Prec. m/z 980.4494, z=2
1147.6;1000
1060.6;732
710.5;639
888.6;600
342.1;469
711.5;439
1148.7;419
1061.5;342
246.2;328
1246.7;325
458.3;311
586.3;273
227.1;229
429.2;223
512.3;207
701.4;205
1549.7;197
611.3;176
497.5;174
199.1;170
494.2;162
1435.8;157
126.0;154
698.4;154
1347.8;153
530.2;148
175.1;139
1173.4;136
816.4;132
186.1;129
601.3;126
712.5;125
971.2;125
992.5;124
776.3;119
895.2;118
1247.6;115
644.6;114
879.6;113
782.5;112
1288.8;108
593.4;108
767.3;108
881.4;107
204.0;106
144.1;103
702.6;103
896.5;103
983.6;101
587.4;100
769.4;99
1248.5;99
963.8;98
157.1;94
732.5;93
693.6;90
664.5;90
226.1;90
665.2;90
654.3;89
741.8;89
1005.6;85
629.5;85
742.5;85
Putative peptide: ALPEDSTVSPFDDQPDAR
Confidence: 0.99
Theoretical neutral mass: 1958.8858 Da | Precursor mass error: -0.8 ppm | Backbone bonds with an ion: 12 of 17 | Protein: Uncharacterized protein (TGME49_319510, A0A125YM63) | Position in protein: 206-223 | Taxon: Toxoplasma gondii | Measured neutral mass: 1958.884 Da
Peak identities: 157.1 [y1-H2O or a2], 175.1 [y1], 246.2 [y2], 458.3 [y4], 586.3 [y5], 587.4 [y5+i], 701.4 [y6], 816.4 [y7], 879.6 [y16-H2O^2], 888.6 [y16^2], 1060.6 [y9], 1061.5 [y9+i], 1147.6 [y10], 1148.7 [y10+i], 1246.7 [y11], 1247.6 [y11+i], 1347.8 [y12], 1549.7 [y14]

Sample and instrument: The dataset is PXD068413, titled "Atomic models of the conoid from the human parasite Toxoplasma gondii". The sample analysed here came from Toxoplasma gondii. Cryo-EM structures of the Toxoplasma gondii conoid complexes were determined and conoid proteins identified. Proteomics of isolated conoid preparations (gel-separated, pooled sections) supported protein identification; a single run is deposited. Protein digestion was performed with trypsin. Measurements were performed with Orbitrap Eclipse as the instrument. Fragment m/z values are accurate only to about 0.5.